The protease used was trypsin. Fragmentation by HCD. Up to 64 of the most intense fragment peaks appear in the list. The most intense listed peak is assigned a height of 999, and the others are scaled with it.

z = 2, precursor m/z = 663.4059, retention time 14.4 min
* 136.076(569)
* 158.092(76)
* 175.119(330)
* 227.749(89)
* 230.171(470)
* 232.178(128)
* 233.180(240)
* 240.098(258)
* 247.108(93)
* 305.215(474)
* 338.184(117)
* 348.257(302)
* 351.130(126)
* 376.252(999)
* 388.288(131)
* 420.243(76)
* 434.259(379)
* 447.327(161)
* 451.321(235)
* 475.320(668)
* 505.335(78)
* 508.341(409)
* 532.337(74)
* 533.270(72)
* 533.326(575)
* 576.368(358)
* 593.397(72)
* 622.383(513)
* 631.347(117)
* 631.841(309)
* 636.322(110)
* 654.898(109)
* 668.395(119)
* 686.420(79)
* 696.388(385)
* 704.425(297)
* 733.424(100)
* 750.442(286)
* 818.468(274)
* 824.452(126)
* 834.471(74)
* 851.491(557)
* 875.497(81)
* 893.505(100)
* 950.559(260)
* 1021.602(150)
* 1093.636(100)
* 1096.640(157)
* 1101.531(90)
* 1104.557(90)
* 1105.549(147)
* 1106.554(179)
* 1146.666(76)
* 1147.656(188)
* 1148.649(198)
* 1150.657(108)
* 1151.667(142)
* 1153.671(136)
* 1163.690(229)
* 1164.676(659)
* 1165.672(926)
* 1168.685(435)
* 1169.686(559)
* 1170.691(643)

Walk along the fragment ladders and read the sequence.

Precursor at m/z 663.4059 and 2+, hence neutral mass 1324.797 Da.

Reading the y ions from the C-terminus, with water plus a proton (19.018) as the start:
y1 451.321: +432.303 = K(+304.21)
y2 508.341: +57.020 = G
y3 622.383: +114.042 = N
y4 750.442: +128.059 = Q
y5 851.491: +101.049 = T
y6 950.559: +99.068 = V
From the last y ion to the whole peptide (MH+): 375.25 = A with the terminal +304.21

b series, read from the N-terminus, beginning at a proton (1.007):
b1 376.252: +375.245 = A with the terminal +304.21
b2 475.320: +99.068 = V
b3 576.368: +101.048 = T
b4 704.425: +128.057 = Q
b5 818.468: +114.043 = N
b6 875.497: +57.029 = G
(MH+ - H2O) less the final b ion: 432.30 = K(+304.21)

The spectrum is assigned to [+304.2071]-AVTQNGK[+304.2071], calculated mass 1324.796 Da.

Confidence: 0.99
Peak annotations: intact tag at 305.215, a1 at 348.257, b1 at 376.252, a2 at 447.327, y1 at 451.321, b2 at 475.320, y2 at 508.341, b3 at 576.368, y3 at 622.383, precursor-NH3^2 at 654.898, b4-H2O at 686.420, b4 at 704.425, y4 at 750.442, b5 at 818.468, y5-NH3 at 834.471, y5 at 851.491, b6 at 875.497, y6 at 950.559